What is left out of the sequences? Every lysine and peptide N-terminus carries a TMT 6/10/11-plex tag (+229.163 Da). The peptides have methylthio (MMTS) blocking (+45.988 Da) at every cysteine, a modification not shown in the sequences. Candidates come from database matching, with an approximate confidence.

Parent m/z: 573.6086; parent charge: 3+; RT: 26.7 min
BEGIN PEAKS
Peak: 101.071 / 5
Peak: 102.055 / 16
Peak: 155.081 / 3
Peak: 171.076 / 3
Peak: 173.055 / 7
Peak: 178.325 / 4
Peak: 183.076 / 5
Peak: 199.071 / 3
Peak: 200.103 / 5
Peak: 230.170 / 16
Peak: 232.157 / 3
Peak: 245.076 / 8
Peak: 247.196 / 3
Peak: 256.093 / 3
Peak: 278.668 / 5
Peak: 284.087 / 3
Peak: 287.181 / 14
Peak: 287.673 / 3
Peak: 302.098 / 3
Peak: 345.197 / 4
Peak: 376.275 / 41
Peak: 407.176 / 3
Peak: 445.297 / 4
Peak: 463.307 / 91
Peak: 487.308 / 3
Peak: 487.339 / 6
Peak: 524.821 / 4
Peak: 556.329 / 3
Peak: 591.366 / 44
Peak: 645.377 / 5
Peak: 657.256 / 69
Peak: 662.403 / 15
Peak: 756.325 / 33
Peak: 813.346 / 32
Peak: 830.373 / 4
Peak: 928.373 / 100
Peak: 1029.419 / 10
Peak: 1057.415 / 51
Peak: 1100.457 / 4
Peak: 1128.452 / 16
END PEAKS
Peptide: DCYVGDEAQSK
Reliability: 0.99
PTMs: only the fixed ones; Elemental formula: C66[13C]8H117N15[15N]2O25S2; Bonds covered: 9 of 10; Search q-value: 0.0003; From protein: Beta-actin-like protein 2 (Actbl2, Q8BFZ3); Protein positions: 52-62; Neutral mass: 1717.804 Da; Residues whose order the peaks leave open: C2-Y3
Annotated peaks:
BEGIN PEAKS
Peak: 101.071 / 5 imm(Q)
Peak: 102.055 / 16 imm(E)
Peak: 155.081 / 3 unassigned
Peak: 171.076 / 3 unassigned
Peak: 173.055 / 7 internal-GD
Peak: 178.325 / 4 unassigned
Peak: 183.076 / 5 unassigned
Peak: 199.071 / 3 unassigned
Peak: 200.103 / 5 internal-AQ
Peak: 230.170 / 16 cleaved tag
Peak: 232.157 / 3 y2(2+)
Peak: 245.076 / 8 internal-DE
Peak: 247.196 / 3 unassigned
Peak: 256.093 / 3 unassigned
Peak: 278.668 / 5 unassigned
Peak: 284.087 / 3 internal-GDE-18
Peak: 287.181 / 14 y3-18(2+)
Peak: 287.673 / 3 y3-17(2+)
Peak: 302.098 / 3 internal-GDE
Peak: 345.197 / 4 b1
Peak: 376.275 / 41 y1
Peak: 407.176 / 3 unassigned
Peak: 445.297 / 4 y2-18
Peak: 463.307 / 91 y2
Peak: 487.308 / 3 unassigned
Peak: 487.339 / 6 unassigned
Peak: 524.821 / 4 unassigned
Peak: 556.329 / 3 unassigned
Peak: 591.366 / 44 y3
Peak: 645.377 / 5 y4-17
Peak: 657.256 / 69 b3
Peak: 662.403 / 15 y4
Peak: 756.325 / 33 b4
Peak: 813.346 / 32 b5
Peak: 830.373 / 4 unassigned
Peak: 928.373 / 100 b6
Peak: 1029.419 / 10 a7
Peak: 1057.415 / 51 b7
Peak: 1100.457 / 4 a8
Peak: 1128.452 / 16 b8
END PEAKS

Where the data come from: The sample is from Mus musculus. Recorded for this sample: strain: C57BL/6J; material: quadriceps muscle; extract: TiO2 phosphopeptide enrichment (acetyl-lysine flow-through); sex: female; mixed groups: young, aged, aged + Corylin, pooled reference. The protein sample was treated with trypsin for digestion. MS/MS acquired on Orbitrap Fusion Lumos.